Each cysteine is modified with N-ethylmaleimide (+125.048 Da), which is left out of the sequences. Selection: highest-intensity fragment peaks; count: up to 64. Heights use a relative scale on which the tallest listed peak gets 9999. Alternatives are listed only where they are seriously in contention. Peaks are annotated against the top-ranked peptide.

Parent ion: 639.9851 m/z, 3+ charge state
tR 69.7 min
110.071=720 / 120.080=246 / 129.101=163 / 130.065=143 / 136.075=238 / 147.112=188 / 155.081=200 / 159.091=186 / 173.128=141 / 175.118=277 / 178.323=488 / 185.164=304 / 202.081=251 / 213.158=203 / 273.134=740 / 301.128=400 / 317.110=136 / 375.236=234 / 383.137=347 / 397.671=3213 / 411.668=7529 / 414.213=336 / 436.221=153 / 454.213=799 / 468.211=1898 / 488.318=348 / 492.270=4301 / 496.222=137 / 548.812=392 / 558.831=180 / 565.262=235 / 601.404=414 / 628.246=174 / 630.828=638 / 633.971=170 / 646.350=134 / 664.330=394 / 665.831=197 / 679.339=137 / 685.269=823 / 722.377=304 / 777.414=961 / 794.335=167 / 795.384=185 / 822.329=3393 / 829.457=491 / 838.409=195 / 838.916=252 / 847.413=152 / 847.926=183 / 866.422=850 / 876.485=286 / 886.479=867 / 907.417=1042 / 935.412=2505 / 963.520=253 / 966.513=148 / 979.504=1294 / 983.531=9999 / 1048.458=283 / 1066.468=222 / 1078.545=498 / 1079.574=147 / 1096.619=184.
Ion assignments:
175.12  y1
375.24  y3
488.32  y4
601.40  y5
829.46  y6
886.48  y7
983.53  y8
492.27  y8 2+
1096.62  y9
548.81  y9 2+
628.25  b4
685.27  b5
822.33  b6
411.67  b6 2+
935.41  b7
468.21  b7 2+
966.51  y8-NH3
794.34  a6
907.42  a7
155.08  int. PG
383.14  int. PGC
496.22  int. IPGC
110.07  immonium H
Possible identities:
- CRNEGHIPGCILLSR [0.99]
Mods: only the fixed ones | Chemical formula: C81H132N26O24S2 | Bonds covered: 10 of 14 | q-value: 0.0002 | Residues whose order the peaks leave open: C1-E4, L13-S14

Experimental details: Organisms in this study: Yarrowia lipolytica and Rhodotorula toruloides. Digest: trypsin. Note that fragmentation was by HCD.